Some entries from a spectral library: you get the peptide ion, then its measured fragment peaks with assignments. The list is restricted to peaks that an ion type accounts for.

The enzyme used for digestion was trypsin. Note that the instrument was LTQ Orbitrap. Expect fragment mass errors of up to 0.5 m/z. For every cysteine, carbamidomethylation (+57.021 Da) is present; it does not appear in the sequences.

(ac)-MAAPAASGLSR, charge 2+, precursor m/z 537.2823
262.17 / 5 y2 | 298.09 / 10 b3-H2O | 316.15 / 5 b3 | 379.76 / 38 y8^2 | 484.17 / 4 b5
501.30 / 3 y5-H2O | 519.25 / 100 y5 | 528.38 / 82 prec-H2O^2 | 590.38 / 10 y6 | 661.42 / 4 y7
699.35 / 3 b8 | 740.47 / 3 y8-H2O | 758.41 / 58 y8 | 759.51 / 2 y8 isotope
Assignment confidence: 90%

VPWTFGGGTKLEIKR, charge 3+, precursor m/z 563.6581
498.52 / 9 y13^3 | 524.89 / 22 y14-H2O^3 | 530.01 / 6 y10^2 | 530.90 / 100 y14^3 | 603.43 / 10 y11^2
654.17 / 24 y12^2 | 658.45 / 2 y5 | 659.51 / 1 y5 isotope | 738.17 / 5 y13-H2O^2 | 747.17 / 50 y13^2
795.71 / 11 y14^2
Assignment confidence: 99%